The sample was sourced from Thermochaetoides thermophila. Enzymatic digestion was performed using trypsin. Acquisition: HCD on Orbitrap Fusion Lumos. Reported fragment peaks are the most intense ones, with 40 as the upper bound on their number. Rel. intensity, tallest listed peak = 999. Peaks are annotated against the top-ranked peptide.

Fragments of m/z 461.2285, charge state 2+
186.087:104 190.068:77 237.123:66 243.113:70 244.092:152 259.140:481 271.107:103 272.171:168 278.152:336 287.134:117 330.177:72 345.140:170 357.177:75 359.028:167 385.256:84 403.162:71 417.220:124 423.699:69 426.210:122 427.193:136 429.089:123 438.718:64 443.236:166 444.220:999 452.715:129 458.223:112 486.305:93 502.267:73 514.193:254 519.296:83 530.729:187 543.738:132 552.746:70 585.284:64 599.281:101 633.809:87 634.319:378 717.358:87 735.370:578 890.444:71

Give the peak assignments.
735.370 is y6+, 634.319 is y5+, 278.152 is y2+, 514.193 is b4-NH3+, 345.140 is internal-TDQ, 452.715 is prec-NH3++, 458.223 is internal-TDQI, 717.358 is y6-H2O+, 519.296 is y4+, 357.177 is internal-DQI, 502.267 is y4-NH3+, 403.162 is b3+

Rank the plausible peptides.
#1 WTDQIMK: 0.99

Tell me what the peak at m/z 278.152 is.
Peak at m/z 278.152, assigned y2+: the last 2 residues (MK), charge 1+.

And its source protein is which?
NADH dehydrogenase [ubiquinone] flavoprotein 1, mitochondrial (CTHT_0040970, G0SA46, Chaetomium thermophilum), residues 417 to 423.

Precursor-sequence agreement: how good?
The calculated m/z comes out at 461.2286, for an error of -0.2 ppm.

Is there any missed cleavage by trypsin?
No missed sites.